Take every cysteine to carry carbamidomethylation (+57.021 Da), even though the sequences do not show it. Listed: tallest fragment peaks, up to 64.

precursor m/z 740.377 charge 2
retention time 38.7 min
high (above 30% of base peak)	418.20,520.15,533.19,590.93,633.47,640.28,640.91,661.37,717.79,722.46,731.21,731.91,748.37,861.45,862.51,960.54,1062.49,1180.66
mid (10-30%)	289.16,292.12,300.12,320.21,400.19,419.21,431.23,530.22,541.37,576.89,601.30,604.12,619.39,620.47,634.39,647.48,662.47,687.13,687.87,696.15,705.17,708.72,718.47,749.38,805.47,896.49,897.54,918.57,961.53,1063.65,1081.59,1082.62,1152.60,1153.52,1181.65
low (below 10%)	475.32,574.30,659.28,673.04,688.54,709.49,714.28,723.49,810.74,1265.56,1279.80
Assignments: none made
Candidates, best first: not identified
Observed mass: 1478.739 Da

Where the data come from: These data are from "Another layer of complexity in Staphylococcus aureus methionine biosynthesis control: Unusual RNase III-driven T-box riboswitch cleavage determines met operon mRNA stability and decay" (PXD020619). The origin of the sample is Staphylococcus aureus subsp. aureus str. Newman. Proteins were cut into peptides with trypsin. Peptide fragmentation: CID. Fragment m/z values are accurate only to about 0.5.